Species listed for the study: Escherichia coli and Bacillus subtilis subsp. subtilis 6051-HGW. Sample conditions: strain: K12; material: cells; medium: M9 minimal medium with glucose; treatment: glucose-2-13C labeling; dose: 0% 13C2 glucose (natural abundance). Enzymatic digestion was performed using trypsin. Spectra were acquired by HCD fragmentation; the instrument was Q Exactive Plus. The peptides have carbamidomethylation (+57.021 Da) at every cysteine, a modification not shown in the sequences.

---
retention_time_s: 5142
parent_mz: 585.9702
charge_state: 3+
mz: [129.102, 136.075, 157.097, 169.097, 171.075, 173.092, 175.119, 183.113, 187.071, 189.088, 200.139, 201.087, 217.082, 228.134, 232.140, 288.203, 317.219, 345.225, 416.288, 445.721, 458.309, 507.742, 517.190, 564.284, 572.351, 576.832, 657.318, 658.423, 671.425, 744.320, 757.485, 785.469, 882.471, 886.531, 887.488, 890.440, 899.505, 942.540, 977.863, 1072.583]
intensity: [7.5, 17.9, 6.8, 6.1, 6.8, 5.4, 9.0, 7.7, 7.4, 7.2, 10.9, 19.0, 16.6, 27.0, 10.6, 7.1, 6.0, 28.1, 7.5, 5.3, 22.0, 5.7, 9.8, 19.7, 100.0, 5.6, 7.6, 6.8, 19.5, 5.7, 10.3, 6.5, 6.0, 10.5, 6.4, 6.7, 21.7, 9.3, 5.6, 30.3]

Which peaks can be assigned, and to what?
y1 at 175.12, y2 at 232.14, y3 at 345.23, y4 at 458.31, y5 at 572.35, y6 at 671.43, y7 at 785.47, y8 at 899.51, b2 at 217.08, b5 at 517.19, b7 at 744.32, y8-NH3 at 882.47, a2 at 189.09, int(QV-CO) at 200.14, int(QV) at 228.13

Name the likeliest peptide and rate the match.
TDGDQVQINNVNILGR
Confidence: 99%
Also possible: none
Further peaks fit a co-eluting peptide: VGEEVEIVGIK/2 at m/z 586.33, with b2 at 157.10, y3 at 317.22, y4 at 416.29, y7 at 757.49, y8 at 886.53, y10 at 1072.58